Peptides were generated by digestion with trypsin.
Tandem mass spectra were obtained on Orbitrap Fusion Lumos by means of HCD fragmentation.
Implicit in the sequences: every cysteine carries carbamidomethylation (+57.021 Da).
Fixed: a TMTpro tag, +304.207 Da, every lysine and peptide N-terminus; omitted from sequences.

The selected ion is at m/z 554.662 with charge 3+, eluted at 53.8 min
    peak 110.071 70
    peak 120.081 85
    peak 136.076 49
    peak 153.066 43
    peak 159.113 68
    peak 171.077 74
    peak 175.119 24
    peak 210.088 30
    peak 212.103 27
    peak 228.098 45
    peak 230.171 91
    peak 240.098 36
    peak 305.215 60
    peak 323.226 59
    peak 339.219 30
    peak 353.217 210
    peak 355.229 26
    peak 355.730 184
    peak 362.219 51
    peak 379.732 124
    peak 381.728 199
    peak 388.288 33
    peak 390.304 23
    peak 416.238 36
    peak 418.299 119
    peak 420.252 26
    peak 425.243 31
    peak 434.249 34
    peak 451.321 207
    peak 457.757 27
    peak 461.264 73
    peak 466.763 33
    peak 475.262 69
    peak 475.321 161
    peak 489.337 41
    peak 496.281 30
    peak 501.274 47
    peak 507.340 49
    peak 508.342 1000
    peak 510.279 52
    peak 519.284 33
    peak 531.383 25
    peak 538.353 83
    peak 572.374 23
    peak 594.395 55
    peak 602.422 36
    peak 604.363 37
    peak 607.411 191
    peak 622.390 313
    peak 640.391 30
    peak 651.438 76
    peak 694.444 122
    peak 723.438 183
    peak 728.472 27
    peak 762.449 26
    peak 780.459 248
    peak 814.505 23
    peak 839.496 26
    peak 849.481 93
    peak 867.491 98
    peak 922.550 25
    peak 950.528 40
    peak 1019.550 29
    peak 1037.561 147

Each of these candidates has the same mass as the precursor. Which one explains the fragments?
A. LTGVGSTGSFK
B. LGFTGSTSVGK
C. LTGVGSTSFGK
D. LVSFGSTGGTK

Answer: B

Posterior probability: 99%
Peak assignments: 508.342 = y2, 622.390 = b3, 780.459 = b5, 451.321 = y1, 607.411 = y3, 723.438 = b4, 475.321 = b2, 1037.561 = b8-H2O, 694.444 = y4, 418.299 = b1, 867.491 = b6, 849.481 = b6-H2O, 120.081 = F immonium, 305.215 = tag ion, 594.395 = a3, 950.528 = b7-H2O, 762.449 = b5-H2O, 839.496 = a6, 390.304 = a1